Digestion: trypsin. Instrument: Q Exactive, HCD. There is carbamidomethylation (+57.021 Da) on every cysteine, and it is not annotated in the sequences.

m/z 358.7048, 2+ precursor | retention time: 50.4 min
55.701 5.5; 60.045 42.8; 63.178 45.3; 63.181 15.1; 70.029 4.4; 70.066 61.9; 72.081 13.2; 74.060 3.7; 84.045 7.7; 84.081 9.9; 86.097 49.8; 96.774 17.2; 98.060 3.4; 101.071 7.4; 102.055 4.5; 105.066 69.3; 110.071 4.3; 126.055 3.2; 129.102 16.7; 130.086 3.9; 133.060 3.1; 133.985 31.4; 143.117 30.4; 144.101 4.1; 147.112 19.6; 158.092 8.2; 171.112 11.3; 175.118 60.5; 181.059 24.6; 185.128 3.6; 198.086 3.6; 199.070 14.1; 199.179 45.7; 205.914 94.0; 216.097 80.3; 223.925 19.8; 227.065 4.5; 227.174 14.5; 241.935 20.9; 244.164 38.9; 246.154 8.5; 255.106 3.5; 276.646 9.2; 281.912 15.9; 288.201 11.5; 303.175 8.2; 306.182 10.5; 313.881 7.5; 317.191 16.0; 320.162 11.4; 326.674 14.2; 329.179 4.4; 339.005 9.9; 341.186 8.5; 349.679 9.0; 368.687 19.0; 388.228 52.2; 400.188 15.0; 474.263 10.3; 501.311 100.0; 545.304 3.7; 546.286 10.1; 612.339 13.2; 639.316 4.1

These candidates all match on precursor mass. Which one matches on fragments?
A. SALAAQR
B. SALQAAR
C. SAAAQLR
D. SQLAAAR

Answer D: SQLAAAR. Looking at matched b and y ions, we get 2 for A, 3 for B, 2 for C and 7 for D.

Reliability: 99%
What each peak is: 60.045 = a1+, 84.045 = imm Q-NH3, 86.097 = imm L/I, 101.071 = imm Q, 158.092 = y1-NH3+, 175.118 = y1+, 198.086 = b2-H2O+, 199.070 = b2-NH3+, 216.097 = b2+, 246.154 = y2+, 317.191 = y3+, 329.179 = b3+, 388.228 = y4+, 501.311 = y5+, 612.339 = y6-NH3+